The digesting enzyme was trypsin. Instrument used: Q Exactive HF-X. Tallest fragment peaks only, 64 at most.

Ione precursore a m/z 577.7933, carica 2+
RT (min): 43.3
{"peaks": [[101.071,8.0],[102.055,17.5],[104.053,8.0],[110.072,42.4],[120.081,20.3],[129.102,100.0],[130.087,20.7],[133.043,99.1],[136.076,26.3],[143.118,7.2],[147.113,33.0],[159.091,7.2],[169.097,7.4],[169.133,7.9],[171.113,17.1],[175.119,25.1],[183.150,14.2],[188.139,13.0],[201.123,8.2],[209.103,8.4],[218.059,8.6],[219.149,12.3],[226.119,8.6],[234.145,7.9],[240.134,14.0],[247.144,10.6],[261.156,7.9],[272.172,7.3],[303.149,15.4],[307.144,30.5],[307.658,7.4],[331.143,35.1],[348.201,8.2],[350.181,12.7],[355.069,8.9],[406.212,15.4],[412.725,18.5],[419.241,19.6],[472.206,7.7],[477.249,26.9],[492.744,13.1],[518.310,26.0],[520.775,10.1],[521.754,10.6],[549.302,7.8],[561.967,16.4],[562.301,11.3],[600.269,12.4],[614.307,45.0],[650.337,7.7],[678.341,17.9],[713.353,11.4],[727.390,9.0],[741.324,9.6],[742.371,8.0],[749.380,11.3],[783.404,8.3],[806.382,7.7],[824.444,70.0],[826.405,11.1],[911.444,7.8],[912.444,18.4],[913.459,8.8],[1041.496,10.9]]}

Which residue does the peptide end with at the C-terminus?
Lysine [K].

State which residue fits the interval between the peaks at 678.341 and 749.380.
For a gap of 71.039, the match is alanine (A), with residue mass 71.037.

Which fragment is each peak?
147.113 y1 +K; 307.144 y2 +C[Carbamidomethyl]; 406.212 y3 +V; 477.249 y4 +A; 614.307 y5 +H; 307.658 y5++; 727.390 y6 +I; 824.444 y7 +P; 412.725 y7++; 492.744 y8++ +C[Carbamidomethyl]; 1041.496 y9 +G; 171.113 b2 +LG; 331.143 b3 +C[Carbamidomethyl]; 678.341 b6 +PIH; 749.380 b7 +A; 129.102 y1-H2O; 130.087 y1-NH3; 143.118 a2; 303.149 a3; 348.201 internal PIH; 419.241 internal PIHA; 518.310 internal PIHAV; 110.072 immonium H; 133.043 immonium C(cam)

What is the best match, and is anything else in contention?
LGC[Carbamidomethyl]PIHAVC[Carbamidomethyl]K
Reliability: very high, 99%